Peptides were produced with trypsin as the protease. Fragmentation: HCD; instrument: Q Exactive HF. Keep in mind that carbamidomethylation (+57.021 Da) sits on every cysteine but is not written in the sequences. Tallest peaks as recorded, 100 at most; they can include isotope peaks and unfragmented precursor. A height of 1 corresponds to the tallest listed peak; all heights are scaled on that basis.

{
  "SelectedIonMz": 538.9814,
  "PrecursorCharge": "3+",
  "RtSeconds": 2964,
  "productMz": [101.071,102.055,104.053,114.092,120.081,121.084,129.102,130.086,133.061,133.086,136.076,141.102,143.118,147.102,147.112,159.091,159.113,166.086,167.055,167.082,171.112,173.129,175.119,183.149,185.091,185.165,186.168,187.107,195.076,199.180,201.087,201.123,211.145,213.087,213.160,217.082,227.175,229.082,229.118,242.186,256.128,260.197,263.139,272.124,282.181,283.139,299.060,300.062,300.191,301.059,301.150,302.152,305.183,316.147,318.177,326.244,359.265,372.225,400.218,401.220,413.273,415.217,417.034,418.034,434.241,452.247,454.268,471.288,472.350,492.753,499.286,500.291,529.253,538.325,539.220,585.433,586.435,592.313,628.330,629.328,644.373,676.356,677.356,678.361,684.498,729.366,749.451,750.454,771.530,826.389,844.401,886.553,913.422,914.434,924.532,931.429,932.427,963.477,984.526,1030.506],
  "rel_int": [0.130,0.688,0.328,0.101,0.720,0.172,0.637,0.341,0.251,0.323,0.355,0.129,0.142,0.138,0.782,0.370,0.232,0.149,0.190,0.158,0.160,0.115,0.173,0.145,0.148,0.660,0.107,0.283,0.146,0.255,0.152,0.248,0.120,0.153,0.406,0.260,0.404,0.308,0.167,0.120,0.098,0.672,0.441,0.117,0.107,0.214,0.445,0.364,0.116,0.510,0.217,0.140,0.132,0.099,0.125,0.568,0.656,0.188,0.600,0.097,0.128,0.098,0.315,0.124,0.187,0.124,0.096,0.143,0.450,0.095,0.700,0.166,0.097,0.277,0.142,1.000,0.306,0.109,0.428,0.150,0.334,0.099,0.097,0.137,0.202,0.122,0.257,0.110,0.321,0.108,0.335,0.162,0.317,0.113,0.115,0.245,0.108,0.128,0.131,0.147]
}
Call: KGDVVETDSVLIVLK
Conf.: 0.99
Mods: none
Monoisotopic mass: 1613.9240 Da
Mass error: -1.0 ppm
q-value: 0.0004
Order not shown by the fragments: K1-D3
Interpreted peaks: y1+ at 147.11; y2+ at 260.20; y3+ at 359.27; y4+ at 472.35; y5+ at 585.43; y6+ at 684.50; y7+ at 771.53; y8+ at 886.55; b3+ at 301.15; b4+ at 400.22; b5+ at 499.29; b6+ at 628.33; b7+ at 729.37; b8+ at 844.40; b9+ at 931.43; b10+ at 1030.51; y1-H2O+ at 129.10; y1-NH3+ at 130.09; y2-H2O+ at 242.19; b3-H2O+ at 283.14; b8-H2O+ at 826.39; b9-H2O+ at 913.42; a4+ at 372.23; a5+ at 471.29; internal-GDV at 272.12; internal-SVL-H2O at 282.18; internal-SVL at 300.19; internal-VLI at 326.24; internal-SVLI at 413.27; internal-DSVL at 415.22; imm E at 102.06; b4+ iso1 at 401.22; b5+ iso1 at 500.29; y5+ iso1 at 586.44; b6+ iso1 at 629.33; b9+ iso1 at 932.43